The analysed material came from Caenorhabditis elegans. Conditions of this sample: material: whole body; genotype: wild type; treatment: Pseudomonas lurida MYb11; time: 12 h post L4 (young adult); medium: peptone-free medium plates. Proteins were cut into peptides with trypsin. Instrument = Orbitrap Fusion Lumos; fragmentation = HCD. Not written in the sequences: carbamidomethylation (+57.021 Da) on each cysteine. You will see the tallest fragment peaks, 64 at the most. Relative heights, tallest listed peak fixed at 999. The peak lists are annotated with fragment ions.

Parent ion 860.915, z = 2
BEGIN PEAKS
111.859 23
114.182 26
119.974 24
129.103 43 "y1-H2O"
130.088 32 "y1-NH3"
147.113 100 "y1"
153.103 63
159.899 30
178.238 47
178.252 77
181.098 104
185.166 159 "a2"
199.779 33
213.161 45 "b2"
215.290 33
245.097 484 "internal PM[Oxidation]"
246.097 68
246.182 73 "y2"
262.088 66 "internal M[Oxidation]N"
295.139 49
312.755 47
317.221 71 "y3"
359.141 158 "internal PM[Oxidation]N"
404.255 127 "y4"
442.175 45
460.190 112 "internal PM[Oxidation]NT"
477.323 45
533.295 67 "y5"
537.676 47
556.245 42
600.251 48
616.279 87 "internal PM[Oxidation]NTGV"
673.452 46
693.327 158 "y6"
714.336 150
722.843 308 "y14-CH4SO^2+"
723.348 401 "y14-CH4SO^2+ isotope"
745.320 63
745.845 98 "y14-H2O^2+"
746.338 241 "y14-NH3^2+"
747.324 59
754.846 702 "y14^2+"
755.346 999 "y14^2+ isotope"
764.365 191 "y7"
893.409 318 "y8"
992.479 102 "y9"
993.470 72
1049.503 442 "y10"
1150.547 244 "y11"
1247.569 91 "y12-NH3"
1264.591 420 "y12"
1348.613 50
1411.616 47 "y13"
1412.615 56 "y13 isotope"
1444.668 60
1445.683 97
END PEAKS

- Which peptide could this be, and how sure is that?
    VLPM[Oxidation]NTGVEACESAVK	confident

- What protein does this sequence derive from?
  Probable ornithine aminotransferase, mitochondrial (oatr-1, Q18040), residues 117 to 132.

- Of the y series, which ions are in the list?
  y1, y2, y3, y4, y5, y6, y7, y8, y9, y10, y11, y12, y13 and y14.

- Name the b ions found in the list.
  b2.